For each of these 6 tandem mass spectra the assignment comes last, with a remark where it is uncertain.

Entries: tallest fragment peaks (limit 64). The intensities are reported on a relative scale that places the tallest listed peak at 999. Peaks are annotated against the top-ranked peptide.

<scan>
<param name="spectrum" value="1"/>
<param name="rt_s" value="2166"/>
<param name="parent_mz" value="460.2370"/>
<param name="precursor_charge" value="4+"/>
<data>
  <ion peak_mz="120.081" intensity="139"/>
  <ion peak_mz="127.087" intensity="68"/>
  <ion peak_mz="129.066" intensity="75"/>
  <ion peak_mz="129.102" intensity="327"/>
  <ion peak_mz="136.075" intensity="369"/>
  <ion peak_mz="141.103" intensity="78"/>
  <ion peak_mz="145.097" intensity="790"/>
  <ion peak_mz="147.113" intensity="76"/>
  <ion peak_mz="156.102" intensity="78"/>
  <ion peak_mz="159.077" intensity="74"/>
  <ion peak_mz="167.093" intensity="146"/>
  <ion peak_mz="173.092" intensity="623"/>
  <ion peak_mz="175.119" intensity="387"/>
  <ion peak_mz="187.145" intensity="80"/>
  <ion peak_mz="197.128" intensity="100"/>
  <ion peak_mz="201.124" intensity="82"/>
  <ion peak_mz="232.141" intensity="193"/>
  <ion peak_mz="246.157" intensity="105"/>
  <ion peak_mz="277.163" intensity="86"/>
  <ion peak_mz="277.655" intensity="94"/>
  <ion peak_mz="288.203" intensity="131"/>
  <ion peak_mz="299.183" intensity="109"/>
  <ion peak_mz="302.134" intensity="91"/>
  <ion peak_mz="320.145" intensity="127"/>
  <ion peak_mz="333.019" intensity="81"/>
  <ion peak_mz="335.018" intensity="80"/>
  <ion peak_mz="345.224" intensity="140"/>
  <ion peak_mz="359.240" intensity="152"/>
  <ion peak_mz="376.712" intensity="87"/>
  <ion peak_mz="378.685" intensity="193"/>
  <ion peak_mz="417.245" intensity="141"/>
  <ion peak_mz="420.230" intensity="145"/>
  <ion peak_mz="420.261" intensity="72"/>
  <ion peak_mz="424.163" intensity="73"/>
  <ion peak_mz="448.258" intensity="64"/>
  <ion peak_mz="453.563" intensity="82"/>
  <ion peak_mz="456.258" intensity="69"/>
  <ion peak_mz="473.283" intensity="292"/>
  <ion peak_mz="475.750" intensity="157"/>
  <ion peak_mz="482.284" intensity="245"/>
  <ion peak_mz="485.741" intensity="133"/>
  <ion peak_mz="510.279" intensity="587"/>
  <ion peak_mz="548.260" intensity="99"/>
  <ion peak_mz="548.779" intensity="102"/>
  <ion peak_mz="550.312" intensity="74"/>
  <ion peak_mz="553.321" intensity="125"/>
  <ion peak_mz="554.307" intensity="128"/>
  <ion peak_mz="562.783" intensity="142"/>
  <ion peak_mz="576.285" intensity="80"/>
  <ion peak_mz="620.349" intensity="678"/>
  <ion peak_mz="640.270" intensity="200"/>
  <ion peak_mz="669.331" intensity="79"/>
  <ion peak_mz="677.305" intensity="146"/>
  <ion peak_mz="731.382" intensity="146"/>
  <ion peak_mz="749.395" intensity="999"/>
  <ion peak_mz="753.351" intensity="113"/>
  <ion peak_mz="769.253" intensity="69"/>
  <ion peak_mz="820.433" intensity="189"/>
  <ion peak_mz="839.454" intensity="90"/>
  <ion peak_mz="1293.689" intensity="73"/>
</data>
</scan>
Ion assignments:
- 175.119: y1+ +R
- 288.203: y2+ +L
- 359.240: y3+ +A
- 553.321: y4+ +H[Carbamidomethyl]
- 277.163: y4++
- 376.712: y6++ +AQ
- 839.454: y7+ +S
- 420.230: y7++
- 475.750: y8-NH3++
- 640.270: b5-NH3+
- 320.145: b5-H2O++
- 753.351: b6-NH3+
Call: QQREDITQSAQH[Carbamidomethyl]ALR, toss-up

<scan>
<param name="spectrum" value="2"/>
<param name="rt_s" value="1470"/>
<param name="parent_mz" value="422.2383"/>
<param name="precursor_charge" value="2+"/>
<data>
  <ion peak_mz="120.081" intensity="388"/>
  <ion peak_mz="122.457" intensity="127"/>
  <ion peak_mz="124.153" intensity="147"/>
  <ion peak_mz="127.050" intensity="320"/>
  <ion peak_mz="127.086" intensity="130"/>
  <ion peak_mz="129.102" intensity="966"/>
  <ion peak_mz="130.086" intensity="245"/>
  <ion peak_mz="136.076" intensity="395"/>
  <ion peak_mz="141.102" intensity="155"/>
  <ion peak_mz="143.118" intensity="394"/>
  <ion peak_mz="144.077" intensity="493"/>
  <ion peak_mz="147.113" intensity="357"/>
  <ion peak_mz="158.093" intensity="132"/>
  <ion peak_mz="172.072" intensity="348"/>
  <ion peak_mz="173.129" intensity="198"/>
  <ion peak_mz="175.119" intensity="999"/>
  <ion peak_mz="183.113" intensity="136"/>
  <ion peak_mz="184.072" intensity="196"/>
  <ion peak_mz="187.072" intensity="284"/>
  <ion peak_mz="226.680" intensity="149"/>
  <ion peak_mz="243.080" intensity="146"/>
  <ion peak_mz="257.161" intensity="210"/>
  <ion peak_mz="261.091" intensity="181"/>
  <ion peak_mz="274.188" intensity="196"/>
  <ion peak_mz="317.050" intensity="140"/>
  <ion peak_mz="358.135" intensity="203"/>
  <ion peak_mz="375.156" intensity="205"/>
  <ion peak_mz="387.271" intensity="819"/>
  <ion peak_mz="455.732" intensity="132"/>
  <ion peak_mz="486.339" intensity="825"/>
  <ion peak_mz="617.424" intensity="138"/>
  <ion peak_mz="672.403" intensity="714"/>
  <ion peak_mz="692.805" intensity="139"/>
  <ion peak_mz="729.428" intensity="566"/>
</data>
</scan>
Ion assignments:
- 175.119: y1+ +R
- 274.188: y2+ +V
- 387.271: y3+ +I
- 486.339: y4+ +V
- 672.403: y6+ +GE
- 729.428: y7+ +G
- 172.072: b2+ +[Carbamidomethyl]-GG
- 358.135: b4+ +GE
- 158.093: y1-NH3+
- 257.161: y2-NH3+
- 144.077: a2+
- 187.072: internal-GE
Call: [Carbamidomethyl]-GGGEVIVR, toss-up / GGGE[Carbamidomethyl]VIVR, long shot
Same sequence; the site is what is uncertain.

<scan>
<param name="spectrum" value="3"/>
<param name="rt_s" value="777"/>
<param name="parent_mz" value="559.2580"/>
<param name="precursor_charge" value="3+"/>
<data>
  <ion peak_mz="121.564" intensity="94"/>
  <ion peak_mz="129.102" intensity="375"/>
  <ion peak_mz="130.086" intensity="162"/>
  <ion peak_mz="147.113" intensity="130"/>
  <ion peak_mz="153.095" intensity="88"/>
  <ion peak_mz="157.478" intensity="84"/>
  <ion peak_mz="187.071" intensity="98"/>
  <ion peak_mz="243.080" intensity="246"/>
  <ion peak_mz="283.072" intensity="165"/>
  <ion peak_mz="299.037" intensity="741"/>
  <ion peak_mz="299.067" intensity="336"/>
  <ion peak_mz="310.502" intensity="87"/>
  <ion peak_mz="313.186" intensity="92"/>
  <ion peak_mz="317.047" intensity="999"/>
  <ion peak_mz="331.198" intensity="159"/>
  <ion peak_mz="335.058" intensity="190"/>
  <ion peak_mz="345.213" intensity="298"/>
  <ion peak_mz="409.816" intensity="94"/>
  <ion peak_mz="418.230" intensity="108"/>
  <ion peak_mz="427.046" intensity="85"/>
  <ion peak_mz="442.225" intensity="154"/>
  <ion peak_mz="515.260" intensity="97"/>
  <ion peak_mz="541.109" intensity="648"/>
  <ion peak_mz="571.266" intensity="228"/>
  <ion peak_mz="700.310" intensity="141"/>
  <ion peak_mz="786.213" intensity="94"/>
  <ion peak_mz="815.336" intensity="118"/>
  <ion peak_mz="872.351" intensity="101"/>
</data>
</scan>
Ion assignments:
- 147.113: y1+ +K
- 331.198: y3+ +PS
- 418.230: y4+ +S
- 442.225: b3+ +[Carbamidomethyl]-RPM
- 571.266: b4+ +E
- 700.310: b5+ +E
- 815.336: b6+ +D
- 872.351: b7+ +G
- 129.102: y1-H2O+
- 130.086: y1-NH3+
- 313.186: y3-H2O+
Call: [Carbamidomethyl]-RPMEEDGEEKSPSK, toss-up / RPM[Carbamidomethyl]EEDGEEKSPSK, long shot
Same sequence; the site is what is uncertain.

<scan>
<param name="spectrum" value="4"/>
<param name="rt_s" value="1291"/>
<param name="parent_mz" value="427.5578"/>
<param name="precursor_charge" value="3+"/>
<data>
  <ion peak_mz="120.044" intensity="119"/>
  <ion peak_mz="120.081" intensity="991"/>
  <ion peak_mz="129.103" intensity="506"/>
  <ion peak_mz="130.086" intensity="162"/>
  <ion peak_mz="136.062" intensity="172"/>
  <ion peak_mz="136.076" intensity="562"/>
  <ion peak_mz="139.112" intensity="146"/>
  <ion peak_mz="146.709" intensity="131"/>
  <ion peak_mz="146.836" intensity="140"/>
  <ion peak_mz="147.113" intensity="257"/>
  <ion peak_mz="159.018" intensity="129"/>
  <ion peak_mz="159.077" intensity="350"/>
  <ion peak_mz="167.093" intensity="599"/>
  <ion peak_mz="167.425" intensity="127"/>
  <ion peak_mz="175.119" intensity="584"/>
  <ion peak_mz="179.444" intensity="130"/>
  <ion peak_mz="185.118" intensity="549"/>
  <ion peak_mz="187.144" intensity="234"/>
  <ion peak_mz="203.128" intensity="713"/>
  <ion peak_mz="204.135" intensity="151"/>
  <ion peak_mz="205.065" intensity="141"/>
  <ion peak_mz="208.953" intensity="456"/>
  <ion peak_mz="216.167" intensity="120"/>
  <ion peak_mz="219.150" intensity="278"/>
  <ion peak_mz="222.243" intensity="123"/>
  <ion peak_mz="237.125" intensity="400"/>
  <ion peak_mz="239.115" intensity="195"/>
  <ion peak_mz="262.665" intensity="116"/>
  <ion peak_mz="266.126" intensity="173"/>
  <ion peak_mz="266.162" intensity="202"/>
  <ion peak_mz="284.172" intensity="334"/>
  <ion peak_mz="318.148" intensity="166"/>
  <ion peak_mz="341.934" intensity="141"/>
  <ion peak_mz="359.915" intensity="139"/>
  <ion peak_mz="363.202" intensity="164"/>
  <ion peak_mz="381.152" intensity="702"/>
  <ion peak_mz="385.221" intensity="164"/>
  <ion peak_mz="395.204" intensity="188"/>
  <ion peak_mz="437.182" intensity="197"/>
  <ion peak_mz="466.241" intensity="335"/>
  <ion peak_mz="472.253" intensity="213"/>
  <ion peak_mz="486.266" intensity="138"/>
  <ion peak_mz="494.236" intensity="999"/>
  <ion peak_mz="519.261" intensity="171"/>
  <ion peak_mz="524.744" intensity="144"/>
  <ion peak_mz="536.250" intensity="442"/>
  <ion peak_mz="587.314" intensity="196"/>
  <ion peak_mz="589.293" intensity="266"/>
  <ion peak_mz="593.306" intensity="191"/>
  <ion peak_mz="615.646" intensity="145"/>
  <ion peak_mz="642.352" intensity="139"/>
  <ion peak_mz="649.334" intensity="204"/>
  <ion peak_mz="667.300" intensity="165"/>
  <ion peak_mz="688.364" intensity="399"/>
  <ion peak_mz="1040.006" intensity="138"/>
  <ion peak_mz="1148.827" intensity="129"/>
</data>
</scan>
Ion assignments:
- 147.113: y1+ +K
- 284.172: y2+ +H
- 385.221: y3+ +T
- 486.266: y4+ +T
- 587.314: y5+ +T
- 688.364: y6+ +T
- 266.126: b2+ +H[Carbamidomethyl]A
- 381.152: b3+ +D
- 494.236: b4+ +I
- 593.306: b5+ +V
- 129.103: y1-H2O+
- 130.086: y1-NH3+
- 266.162: y2-H2O+
- 167.093: a1+
- 466.241: a4+
Call: H[Carbamidomethyl]ADIVTTTTHK, toss-up / [Carbamidomethyl]-HADIVTTTTHK, long shot
Same sequence; the site is what is uncertain.

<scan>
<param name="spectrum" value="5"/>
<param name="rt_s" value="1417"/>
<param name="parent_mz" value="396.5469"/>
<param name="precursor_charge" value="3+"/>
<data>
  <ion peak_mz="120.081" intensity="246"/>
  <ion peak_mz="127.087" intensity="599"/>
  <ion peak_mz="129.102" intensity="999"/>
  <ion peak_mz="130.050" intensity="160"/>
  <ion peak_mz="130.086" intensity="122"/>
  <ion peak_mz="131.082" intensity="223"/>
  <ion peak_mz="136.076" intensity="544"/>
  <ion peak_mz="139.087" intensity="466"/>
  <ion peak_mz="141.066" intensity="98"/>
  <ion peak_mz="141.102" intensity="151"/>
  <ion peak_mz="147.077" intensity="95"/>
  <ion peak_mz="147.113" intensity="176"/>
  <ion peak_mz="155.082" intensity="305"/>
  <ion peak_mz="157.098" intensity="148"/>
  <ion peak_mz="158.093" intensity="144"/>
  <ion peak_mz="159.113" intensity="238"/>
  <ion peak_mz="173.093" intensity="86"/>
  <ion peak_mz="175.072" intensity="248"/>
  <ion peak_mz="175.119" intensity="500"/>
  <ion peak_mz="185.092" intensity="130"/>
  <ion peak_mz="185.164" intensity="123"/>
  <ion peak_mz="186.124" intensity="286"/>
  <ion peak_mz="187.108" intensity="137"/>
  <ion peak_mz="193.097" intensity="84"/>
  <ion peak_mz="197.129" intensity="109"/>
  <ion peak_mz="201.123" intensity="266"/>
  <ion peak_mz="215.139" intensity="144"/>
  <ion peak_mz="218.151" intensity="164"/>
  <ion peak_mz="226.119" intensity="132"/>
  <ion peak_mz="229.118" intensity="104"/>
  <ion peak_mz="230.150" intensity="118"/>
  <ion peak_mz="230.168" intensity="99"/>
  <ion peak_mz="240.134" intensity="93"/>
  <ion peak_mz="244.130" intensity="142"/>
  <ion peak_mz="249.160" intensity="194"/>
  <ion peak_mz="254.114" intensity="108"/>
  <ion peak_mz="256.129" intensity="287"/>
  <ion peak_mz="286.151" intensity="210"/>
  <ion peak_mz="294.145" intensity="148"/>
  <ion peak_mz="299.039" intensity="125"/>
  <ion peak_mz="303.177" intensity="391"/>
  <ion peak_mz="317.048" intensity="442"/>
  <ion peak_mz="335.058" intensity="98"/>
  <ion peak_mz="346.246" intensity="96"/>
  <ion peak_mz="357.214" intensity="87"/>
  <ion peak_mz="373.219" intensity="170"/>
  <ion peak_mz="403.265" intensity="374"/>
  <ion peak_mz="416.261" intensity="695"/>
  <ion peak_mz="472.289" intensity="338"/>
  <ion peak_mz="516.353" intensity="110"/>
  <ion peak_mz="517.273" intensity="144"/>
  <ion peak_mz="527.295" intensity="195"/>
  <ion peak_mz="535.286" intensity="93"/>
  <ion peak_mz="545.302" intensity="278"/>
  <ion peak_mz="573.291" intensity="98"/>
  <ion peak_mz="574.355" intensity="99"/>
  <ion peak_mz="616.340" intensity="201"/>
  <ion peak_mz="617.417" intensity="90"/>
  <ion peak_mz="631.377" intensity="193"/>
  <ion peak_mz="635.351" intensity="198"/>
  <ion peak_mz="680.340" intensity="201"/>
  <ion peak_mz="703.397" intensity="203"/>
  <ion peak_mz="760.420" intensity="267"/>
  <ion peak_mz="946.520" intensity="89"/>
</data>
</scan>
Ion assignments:
- 147.113: y1+ +K
- 218.151: y2+ +A
- 403.265: y3+ +K[Carbamidomethyl]
- 516.353: y4+ +I
- 631.377: y5+ +D
- 760.420: y6+ +E
- 946.520: y8+ +SV
- 155.082: b2+ +GP
- 129.102: y1-H2O+
- 130.086: y1-NH3+
- 201.123: y2-NH3+
- 127.087: a2+
Call: GPSSVEDIK[Carbamidomethyl]AK, toss-up / GPSSVED[Carbamidomethyl]IKAK, long shot / GPSSVE[Carbamidomethyl]DIKAK, long shot
Same sequence; the site is what is uncertain.

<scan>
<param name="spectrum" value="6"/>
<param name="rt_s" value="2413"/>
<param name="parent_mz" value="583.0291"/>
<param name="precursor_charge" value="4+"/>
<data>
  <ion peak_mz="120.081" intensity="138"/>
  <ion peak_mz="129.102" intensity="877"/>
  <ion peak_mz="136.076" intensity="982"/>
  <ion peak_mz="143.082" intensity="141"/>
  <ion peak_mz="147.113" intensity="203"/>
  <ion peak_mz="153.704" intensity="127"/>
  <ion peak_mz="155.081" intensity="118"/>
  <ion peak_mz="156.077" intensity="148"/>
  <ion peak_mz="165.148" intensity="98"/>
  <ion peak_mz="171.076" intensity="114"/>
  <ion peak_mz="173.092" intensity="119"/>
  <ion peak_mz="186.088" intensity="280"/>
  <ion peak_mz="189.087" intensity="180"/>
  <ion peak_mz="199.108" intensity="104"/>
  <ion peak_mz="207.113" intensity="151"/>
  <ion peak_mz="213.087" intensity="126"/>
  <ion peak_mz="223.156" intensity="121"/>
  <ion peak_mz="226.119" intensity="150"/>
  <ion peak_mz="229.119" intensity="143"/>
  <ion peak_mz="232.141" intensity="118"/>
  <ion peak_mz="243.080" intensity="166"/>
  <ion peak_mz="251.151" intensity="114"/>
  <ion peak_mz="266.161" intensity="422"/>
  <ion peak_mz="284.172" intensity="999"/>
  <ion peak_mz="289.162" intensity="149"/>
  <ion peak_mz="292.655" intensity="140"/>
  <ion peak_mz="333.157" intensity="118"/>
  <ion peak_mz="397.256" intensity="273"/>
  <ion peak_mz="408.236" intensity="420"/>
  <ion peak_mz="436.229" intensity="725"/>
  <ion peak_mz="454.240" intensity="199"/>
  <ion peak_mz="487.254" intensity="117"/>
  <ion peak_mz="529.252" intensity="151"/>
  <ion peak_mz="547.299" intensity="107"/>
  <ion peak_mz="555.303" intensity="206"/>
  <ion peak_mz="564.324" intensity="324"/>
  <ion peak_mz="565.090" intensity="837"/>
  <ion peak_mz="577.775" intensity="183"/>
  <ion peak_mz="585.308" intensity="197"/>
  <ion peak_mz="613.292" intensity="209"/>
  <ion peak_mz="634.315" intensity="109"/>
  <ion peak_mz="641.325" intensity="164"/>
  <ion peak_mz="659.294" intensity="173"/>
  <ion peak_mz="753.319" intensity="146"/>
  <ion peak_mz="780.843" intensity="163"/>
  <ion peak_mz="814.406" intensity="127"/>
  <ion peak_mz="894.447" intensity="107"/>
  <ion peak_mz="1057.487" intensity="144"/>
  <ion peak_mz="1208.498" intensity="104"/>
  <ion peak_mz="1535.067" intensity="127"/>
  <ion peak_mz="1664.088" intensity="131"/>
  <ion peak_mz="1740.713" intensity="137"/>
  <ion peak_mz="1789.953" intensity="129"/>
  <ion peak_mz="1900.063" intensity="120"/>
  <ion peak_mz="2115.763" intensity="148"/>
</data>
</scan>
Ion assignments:
- 147.113: y1+ +K
- 487.254: y4+ +PDQ
- 292.655: y5++ +P
- 814.406: b7+
- 1057.487: b10+ +GEG
- 529.252: b10++
- 577.775: b11++ +P
- 613.292: b12++ +A
- 129.102: y1-H2O+
- 226.119: b2-NH3+
- 171.076: b3-NH3++
- 136.076: imm. Y
Call: KNDK[Carbamidomethyl]EAAGEGPALYEDPPDQK, long shot / KNDKE[Carbamidomethyl]AAGEGPALYEDPPDQK, long shot / KND[Carbamidomethyl]KEAAGEGPALYEDPPDQK, long shot / KNDKEAAGE[Carbamidomethyl]GPALYEDPPDQK, long shot
Same sequence; the site is what is uncertain.

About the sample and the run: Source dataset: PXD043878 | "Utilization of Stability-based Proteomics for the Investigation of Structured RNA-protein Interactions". Material from Homo sapiens was analysed. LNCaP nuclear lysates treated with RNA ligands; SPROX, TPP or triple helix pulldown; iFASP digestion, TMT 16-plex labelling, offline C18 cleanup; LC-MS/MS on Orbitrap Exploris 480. Sample details: strain: LNCaP; material: nuclear lysate. Digested with trypsin. Fragment spectra were generated by HCD and measured on Orbitrap Exploris 480.